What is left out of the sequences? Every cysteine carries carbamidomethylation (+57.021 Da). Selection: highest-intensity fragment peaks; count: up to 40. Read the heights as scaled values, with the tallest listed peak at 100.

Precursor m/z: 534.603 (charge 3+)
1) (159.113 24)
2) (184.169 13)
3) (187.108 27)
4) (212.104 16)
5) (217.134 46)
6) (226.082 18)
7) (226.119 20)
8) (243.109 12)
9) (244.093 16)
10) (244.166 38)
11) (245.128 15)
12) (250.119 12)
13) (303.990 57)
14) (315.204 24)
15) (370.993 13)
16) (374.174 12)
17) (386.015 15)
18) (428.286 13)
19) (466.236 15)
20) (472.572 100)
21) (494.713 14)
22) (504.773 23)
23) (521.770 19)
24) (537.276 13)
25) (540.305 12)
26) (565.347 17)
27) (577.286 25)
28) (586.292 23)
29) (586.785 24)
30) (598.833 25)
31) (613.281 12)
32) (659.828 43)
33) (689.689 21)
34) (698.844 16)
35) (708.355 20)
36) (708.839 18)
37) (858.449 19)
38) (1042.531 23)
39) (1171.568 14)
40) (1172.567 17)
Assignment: VSPFEGEQYHIAPK
Probability correct: 0.99
Modifications: none | Chemical formula: C74H108N18O22 | Calculated monoisotopic mass: 1600.7886 Da | Intensity explained: 48% | Bond coverage: 8 of 13 | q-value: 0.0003 | Protein: Opsin-1, short-wave-sensitive 1 (opn1sw1, Q9W6A9) | Taxon: Danio rerio
What each peak is: 159.113 -> a2; 187.108 -> b2; 244.166 -> y2; 315.204 -> y3; 374.174 -> int. PFE; 428.286 -> y4; 472.572 -> y12^3+; 521.770 -> y9^2+; 565.347 -> y5; 577.286 -> y10-H2O^2+; 586.292 -> y10^2+; 659.828 -> y11^2+; 708.355 -> y12^2+; 1042.531 -> y9; 1171.568 -> y10; 1172.567 -> y10 isotope

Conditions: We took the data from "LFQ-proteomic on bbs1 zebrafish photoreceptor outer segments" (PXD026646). Organism(s): Danio rerio. Recorded for this sample: material: photoreceptor outer segments (retina); genotype: wild type sibling; time: adult, 5 months; extract: sucrose gradient enriched outer segments. Proteins were subjected to digestion with trypsin. Instrument used: Q Exactive HF. Fragmentation used: HCD.